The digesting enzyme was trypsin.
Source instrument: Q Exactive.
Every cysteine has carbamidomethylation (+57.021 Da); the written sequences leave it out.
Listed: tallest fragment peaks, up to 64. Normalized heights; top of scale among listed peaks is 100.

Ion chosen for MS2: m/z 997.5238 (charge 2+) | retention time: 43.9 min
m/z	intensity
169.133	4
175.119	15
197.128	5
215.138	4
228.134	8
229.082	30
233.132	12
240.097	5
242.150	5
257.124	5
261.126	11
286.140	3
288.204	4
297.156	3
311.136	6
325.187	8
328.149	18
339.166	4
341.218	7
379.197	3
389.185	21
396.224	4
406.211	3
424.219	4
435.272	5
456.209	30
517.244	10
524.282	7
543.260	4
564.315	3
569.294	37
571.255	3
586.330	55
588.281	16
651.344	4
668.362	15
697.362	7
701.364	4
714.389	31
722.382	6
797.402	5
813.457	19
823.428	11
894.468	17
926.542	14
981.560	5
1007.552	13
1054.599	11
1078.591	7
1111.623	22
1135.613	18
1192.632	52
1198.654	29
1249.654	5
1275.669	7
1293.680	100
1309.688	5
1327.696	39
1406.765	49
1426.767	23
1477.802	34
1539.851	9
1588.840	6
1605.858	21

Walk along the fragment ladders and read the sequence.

Precursor: m/z 997.5238; charge: 2+; neutral mass: 1993.033 Da.

The y ladder begins at 19.018 (water plus a proton) and is read from the C-terminus:
y1 175.119: +156.101 = R
y2 288.204: +113.085 = L/I
y3 435.272: +147.068 = F
y4 564.315: +129.043 = E
y5 651.344: +87.029 = S
y6 722.382: +71.038 = A
y7 823.428: +101.046 = T
y8 894.468: +71.040 = A
y9 1007.552: +113.084 = L/I
y10 1078.591: +71.039 = A
y11 1135.613: +57.022 = G
y12 1192.632: +57.019 = G
y13 1293.680: +101.048 = T
y14 1406.765: +113.085 = L/I
y15 1477.802: +71.037 = A
y16 1605.858: +128.056 = Q
Interval from the last y ion to the full peptide (MH+): 388.18 = a stretch that the mass alone does not identify

We read the b series from the N-terminus, starting from a proton (1.007):
b2 261.126: +260.119 = a gap that fits L/I + M(+15.99), or P + Y (order open)
b3 389.185: +128.059 = Q
b4 517.244: +128.059 = Q
b5 588.281: +71.037 = A
b6 701.364: +113.083 = L/I

Sequence with mass gaps: [260.119 Da]QQALTGGALATASEFLR. L stands for leucine or isoleucine, which have the same mass.

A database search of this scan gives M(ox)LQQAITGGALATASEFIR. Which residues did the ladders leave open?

Gap 260.119 -> M(ox)L (260.119)
Calculated mass 1993.030 Da; observed 1993.033 Da.

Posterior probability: 99%
Ion assignments: 175.119 y1 +R, 288.204 y2 +I, 435.272 y3 +F, 564.315 y4 +E, 651.344 y5 +S, 722.382 y6 +A, 823.428 y7 +T, 894.468 y8 +A, 1007.552 y9 +L, 1078.591 y10 +A, 1135.613 y11 +G, 1192.632 y12 +G, 1293.680 y13 +T, 1406.765 y14 +I, 1477.802 y15 +A, 1605.858 y16 +Q, 261.126 b2 +M(ox)L, 389.185 b3 +Q, 517.244 b4 +Q, 588.281 b5 +A, 701.364 b6 +I, 1275.669 y13-H2O, 1588.840 y16-NH3, 197.128 b2-CH4SO, 325.187 b3-CH4SO, 524.282 b5-CH4SO, 571.255 b5-NH3, 233.132 a2, 215.138 int IT, 242.150 int LQ, 257.124 int QQ